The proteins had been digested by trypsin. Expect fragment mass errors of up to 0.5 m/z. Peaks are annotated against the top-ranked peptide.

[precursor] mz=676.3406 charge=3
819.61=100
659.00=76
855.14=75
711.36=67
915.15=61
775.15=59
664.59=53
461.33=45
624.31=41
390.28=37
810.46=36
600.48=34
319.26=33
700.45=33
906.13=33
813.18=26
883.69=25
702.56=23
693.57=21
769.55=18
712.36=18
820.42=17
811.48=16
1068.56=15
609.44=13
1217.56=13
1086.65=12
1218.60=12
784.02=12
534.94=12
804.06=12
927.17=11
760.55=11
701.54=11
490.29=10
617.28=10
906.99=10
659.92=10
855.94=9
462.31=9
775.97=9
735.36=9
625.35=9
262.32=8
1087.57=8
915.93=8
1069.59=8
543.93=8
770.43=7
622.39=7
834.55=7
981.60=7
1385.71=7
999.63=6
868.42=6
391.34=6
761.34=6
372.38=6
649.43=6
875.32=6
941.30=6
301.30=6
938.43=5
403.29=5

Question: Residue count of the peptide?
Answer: Its length is 20 residues.

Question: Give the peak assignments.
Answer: {"819.61": "b16 2+", "659.00": "b13 2+", "855.14": "b17 2+", "711.36": "y7", "915.15": "y18 2+", "775.15": "b15-H2O 2+", "664.59": "y13 2+", "461.33": "y5", "624.31": "y6", "390.28": "y4", "810.46": "y8", "600.48": "b12-H2O 2+", "319.26": "y3", "700.45": "b7", "906.13": "y18-H2O 2+", "813.18": "y16 2+", "883.69": "b18 2+", "702.56": "b14 2+", "693.57": "b14-H2O 2+", "769.55": "y15 2+ or a8", "712.36": "y7 isotope", "811.48": "y8 isotope", "1068.56": "b11-H2O", "609.44": "b12 2+", "1217.56": "b12", "1086.65": "b11", "1218.60": "b12 isotope", "784.02": "b15 2+", "534.94": "b11-H2O 2+", "804.06": "y16-H2O 2+", "927.17": "b19 2+", "760.55": "y15-H2O 2+", "701.54": "b7 isotope", "490.29": "b5", "462.31": "y5 isotope", "625.35": "y6 isotope", "262.32": "y2", "1087.57": "b11 isotope", "1069.59": "b11-H2O isotope", "543.93": "b11 2+", "981.60": "b10-H2O", "1385.71": "b14-H2O", "999.63": "b10", "868.42": "b9", "391.34": "y4 isotope", "372.38": "y4-H2O", "301.30": "y3-H2O", "403.29": "b4"}

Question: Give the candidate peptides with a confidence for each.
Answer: VVGFSPIPAMSMVSYAAGSR - 99%

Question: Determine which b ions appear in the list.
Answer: b4, b5, b7, b9, b10, b11, b12, b13, b14, b15, b16, b17, b18 and b19.